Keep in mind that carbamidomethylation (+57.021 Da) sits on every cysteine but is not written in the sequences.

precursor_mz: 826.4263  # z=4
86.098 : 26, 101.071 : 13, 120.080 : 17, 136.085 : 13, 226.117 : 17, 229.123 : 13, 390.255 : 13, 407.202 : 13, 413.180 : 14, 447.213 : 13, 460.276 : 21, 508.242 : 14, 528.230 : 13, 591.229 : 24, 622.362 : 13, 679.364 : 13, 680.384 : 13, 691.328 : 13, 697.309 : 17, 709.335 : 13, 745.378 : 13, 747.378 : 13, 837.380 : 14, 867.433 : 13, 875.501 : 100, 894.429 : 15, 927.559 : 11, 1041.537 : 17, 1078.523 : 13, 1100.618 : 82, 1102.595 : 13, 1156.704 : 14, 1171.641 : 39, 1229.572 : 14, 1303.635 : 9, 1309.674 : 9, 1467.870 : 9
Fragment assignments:
622.362 → y6
679.364 → y7
875.501 → y9
1100.618 → y11
1171.641 → y12
837.380 → b7
1078.523 → b10
226.117 → internal-PQ
86.098 → L/I immonium
101.071 → Q immonium
120.080 → F immonium
ID: DAFQEVFGLAVVVGEAGQSNIAPQPVGYAAGLK (uncertain, 60%)
Measured neutral mass: 3301.676 Da

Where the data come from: Species sampled: Homo sapiens. The protease here was trypsin. Data were collected on TripleTOF 5600.